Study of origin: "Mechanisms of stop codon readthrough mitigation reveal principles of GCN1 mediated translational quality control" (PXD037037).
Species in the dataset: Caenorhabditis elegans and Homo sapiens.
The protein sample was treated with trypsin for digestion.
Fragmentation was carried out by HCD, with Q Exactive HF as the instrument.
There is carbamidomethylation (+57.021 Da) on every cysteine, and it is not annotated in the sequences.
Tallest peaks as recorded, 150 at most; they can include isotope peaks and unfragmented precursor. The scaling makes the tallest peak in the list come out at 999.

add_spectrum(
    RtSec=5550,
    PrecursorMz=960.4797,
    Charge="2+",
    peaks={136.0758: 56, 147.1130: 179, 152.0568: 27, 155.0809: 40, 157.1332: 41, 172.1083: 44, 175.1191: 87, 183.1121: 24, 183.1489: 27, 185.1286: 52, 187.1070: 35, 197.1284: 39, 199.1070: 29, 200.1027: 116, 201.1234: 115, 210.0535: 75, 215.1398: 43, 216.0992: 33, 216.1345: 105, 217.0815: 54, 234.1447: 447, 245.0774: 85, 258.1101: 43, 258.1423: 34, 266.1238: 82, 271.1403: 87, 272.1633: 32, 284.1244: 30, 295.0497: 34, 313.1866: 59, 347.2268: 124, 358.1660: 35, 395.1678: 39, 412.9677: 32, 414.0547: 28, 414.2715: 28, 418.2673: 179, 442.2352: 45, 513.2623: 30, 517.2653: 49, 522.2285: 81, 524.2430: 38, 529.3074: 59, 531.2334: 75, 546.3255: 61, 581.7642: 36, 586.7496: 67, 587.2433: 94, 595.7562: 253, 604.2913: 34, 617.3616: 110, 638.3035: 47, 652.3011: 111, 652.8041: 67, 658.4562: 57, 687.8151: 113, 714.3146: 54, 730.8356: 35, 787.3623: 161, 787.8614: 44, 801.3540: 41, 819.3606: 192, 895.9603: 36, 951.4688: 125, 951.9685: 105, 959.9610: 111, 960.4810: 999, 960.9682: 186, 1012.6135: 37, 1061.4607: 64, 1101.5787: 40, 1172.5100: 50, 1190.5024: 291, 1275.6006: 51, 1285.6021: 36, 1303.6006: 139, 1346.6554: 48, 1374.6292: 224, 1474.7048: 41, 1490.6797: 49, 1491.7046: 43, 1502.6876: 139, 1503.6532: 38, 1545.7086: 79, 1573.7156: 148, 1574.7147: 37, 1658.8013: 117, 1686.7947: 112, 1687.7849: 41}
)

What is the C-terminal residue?
Lysine (K)

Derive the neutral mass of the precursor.
Evaluating 2 × (m/z − 1.00728) gives 1918.945 Da.

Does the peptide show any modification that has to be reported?
No, there is none to report.

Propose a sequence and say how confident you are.
#1 EVGRDFDNQEIAQAISK (99%)

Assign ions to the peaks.
y2 = 234.1447; b10 = 1190.5024; b10^2+ = 595.7562; b12 = 1374.6292; b7 = 819.3606; y4 = 418.2673; y1 = 147.1130; b14^2+ = 787.3623; b14 = 1573.7156; b11 = 1303.6006; b13 = 1502.6876; precursor-18^2+ = 951.4688; y3 = 347.2268; a15 = 1658.8013; AQ internal = 200.1027; a2 = 201.1234; b12^2+ = 687.8151; b15 = 1686.7947; b11^2+ = 652.3011; y6 = 617.3616; y2-18 = 216.1345; precursor-18^2+ isotope = 951.9685; b10-17^2+ = 587.2433; AQA internal = 271.1403; b9-18^2+ = 522.2285; b9^2+ = 531.2334; b11^2+ isotope = 652.8041; b10-18^2+ = 586.7496; b9 = 1061.4607; y5 = 546.3255; IAQ internal = 313.1866; y5-17 = 529.3074; IA internal = 185.1286; a11 = 1275.6006; b10-18 = 1172.5100; y12-17 = 1346.6554; b4 = 442.2352; AQ-28 internal = 172.1083; b14^2+ isotope = 787.8614; QE internal = 258.1101; IA-28 internal = 157.1332; b15 isotope = 1687.7849; b7-18 = 801.3540; y10 = 1101.5787; b14 isotope = 1574.7147; y16^2+ = 895.9603; b11-18 = 1285.6021; a3 = 258.1423

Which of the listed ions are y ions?
y1, y2, y3, y4, y5, y6, y10 and y16.

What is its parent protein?
Putative deoxyribose-phosphate aldolase (F09E5.3, Q19264, Caenorhabditis elegans), residues 28 to 44.

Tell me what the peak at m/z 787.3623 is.
That peak, m/z 787.3623, is b14^2+: the first 14 residues (EVGRDFDNQEIAQA), charge 2+.